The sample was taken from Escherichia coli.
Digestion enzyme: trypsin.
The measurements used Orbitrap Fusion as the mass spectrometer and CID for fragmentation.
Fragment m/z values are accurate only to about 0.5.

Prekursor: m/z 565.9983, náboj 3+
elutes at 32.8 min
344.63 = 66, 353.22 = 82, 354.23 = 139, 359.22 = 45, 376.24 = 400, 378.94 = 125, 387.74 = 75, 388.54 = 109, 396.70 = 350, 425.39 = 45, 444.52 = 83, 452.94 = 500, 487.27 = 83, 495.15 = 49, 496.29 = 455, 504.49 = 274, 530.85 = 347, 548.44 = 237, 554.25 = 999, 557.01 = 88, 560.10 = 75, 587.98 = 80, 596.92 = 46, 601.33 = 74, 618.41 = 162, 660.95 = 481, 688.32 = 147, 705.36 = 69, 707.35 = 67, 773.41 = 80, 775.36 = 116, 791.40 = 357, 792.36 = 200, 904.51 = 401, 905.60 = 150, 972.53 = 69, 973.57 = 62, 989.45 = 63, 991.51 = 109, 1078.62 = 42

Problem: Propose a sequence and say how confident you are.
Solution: (+229.16)-YVEGLLSSNQK(+229.16) (high, 99%)

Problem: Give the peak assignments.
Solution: y4^2+ at 353.22, y1-NH3 at 359.22, y1 at 376.24, y5^2+ or b5^2+ at 396.70, b6^2+ at 452.94, y2-NH3 or b7-H2O^2+ at 487.27, b7^2+ at 496.29, y2 at 504.49, b8-H2O^2+ at 530.85, precursor-H2O^3+ at 560.10, b9-H2O^2+ at 587.98, b9^2+ at 596.92, y3-NH3 at 601.33, y3 at 618.41, b10^2+ at 660.95, y4-NH3 at 688.32, y4 at 705.36, b5-H2O at 773.41, y5-NH3 at 775.36, b5 at 791.40, b6 at 904.51, b6 M+1 at 905.60, b7 at 991.51, b8 at 1078.62

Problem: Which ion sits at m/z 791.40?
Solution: m/z 791.40 is labelled b5, which refers to the first 5 residues (YVEGL), charge 1+.